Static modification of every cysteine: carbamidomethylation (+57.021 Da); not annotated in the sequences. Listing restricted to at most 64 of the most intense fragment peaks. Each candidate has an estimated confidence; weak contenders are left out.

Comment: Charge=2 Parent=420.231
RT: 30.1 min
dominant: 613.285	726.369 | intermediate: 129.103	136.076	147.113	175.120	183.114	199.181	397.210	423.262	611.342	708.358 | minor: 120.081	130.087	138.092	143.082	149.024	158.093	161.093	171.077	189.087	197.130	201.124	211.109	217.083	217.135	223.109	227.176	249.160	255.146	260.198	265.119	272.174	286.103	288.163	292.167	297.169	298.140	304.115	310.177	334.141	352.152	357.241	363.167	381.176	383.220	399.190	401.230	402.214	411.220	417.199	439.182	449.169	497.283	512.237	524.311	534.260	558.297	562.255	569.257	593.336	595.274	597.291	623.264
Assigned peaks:
147.113 y1
310.177 y2
397.210 y3
512.237 y4
613.285 y5
726.369 y6
227.176 b2
129.103 y1-H2O
130.087 y1-NH3
292.167 y2-H2O
595.274 y5-H2O
298.140 y5-H2O^2
708.358 y6-H2O
199.181 a2
189.087 int TD-CO
217.083 int TD
286.103 int TDS-H2O
304.115 int TDS
417.199 int LTDS
136.076 imm Y
Proposed sequence: ILTDSYK
Assignment confidence: confident
Observed mass: 838.447 Da
Residues whose order the peaks leave open: none

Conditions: The sample derives from Homo sapiens. Protease for the digest: trypsin. Note that fragmentation was by HCD.